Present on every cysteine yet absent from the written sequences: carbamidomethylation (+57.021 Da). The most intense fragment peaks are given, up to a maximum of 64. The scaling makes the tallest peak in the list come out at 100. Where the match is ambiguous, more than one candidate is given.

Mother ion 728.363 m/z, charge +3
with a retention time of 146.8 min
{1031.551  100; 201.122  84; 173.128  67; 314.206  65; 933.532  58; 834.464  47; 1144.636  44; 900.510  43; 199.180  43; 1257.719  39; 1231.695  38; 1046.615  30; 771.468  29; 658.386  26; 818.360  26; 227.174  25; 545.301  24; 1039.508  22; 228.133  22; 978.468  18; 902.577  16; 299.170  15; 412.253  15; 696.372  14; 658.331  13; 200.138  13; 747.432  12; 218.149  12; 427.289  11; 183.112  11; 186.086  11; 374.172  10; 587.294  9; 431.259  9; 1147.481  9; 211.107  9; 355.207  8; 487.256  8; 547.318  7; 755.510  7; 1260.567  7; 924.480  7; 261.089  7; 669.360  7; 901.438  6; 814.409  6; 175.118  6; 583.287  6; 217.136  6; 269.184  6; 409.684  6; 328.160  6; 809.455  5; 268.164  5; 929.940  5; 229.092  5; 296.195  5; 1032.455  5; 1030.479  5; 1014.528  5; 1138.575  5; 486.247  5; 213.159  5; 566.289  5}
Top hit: LNPPGLMSILDDVCATMHAK
Conf.: 0.99
Could also be: nothing close
Modified residues: only the fixed ones
Matched intensity: 28%
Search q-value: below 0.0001
Protein: Osteoclast-stimulating factor 1 (myo1eb, A0A671UE07)
Protein positions: 452-471
Organism: Sparus aurata
Peak identities:
- 218.149: y_2
- 355.207: y_3
- 486.247: y_4
- 587.294: y_5
- 658.331: y_6
- 818.360: y_7
- 409.684: y_7++
- 1032.455: y_9
- 1147.481: y_10
- 1260.567: y_11
- 929.940: y_17++
- 978.468: y_18++
- 228.133: b_2
- 201.122: y_2-NH3
- 211.107: b_2-NH3
- 200.138: a_2
- 268.164: int. PGL
- 296.195: int. SIL-H2O
- 314.206: int. SIL
- 583.287: int. PPGLMS

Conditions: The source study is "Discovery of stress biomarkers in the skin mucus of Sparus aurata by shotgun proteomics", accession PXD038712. The sample derives from Sparus aurata. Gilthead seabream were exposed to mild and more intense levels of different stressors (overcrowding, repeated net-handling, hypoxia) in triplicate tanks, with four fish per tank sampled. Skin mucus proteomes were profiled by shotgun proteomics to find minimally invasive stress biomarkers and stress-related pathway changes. Sample details: material: skin mucus; treatment: repeated net-handling. Enzyme: trypsin. The instrument in this experiment was Q Exactive.